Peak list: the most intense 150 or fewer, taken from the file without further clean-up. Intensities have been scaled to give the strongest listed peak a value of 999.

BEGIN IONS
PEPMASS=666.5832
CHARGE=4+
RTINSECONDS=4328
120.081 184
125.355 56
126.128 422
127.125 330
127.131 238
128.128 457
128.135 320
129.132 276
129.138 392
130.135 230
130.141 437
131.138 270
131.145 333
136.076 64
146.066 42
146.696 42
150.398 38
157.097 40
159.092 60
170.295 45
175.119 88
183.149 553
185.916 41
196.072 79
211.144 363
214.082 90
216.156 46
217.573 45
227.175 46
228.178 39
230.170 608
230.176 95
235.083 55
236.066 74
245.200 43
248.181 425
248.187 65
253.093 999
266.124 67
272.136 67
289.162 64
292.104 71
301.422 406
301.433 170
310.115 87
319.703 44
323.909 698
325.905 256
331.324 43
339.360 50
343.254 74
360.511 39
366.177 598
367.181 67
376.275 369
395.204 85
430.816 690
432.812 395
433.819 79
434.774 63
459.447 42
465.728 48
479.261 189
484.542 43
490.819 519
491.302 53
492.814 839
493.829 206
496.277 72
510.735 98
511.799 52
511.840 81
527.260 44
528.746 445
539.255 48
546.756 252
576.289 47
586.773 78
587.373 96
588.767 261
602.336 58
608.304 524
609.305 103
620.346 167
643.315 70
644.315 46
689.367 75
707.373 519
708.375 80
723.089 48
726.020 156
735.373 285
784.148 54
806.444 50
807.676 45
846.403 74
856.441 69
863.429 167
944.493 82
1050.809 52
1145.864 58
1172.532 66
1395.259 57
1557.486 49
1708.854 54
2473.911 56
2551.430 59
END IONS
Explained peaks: 376.28 = y1, 491.30 = y2, 620.35 = y3, 735.37 = y4, 863.43 = y5, 1172.53 = y8, 586.77 = y8²⁺, 643.32 = y9²⁺, 253.09 = b2, 366.18 = b3, 479.26 = b4, 608.30 = b5, 707.37 = b6, 806.44 = b7, 602.34 = y3-H2O, 846.40 = y5-NH3, 235.08 = b2-H2O, 689.37 = b6-H2O, 310.12 = internal GDH, 496.28 = internal PLIGD, 230.17 = whole tag, 126.13 = reporter, 127.13 = reporter, 127.13 = reporter, 128.13 = reporter, 128.14 = reporter, 129.13 = reporter, 129.14 = reporter, 130.14 = reporter, 130.14 = reporter, 131.14 = reporter, 131.15 = reporter, 367.18 = b3 iso1, 609.31 = b5 iso1, 708.38 = b6 iso1
Match: DHIIEVVGSSMPLIGDHQDEDK[+229.1629] (99%)
Precursor error: -2.8 ppm; Bond coverage: 13 of 21; Source protein: Synapsin-1 (Syn1, O88935); Position in protein: 382-403; Protein's organism: Mus musculus; Neutral mass: 2662.304 Da; Stretches of unproven order: D1-H2, G8-L13, G15-H17

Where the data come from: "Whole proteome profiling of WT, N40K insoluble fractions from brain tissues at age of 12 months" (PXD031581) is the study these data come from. The biological material was derived from Mus musculus. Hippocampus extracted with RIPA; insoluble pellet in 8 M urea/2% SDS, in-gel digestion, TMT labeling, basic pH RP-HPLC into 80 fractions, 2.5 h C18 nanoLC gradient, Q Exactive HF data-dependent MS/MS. Sample details: run type: fraction series; material: hippocampus; time: 12 months of age; extract: RIPA-insoluble fraction (8 M urea, 2% SDS); tmt mix: wild type and N40K transgenic; fraction: 32. Proteins were digested with trypsin. Precursors were fragmented using HCD; instrument: Q Exactive HF.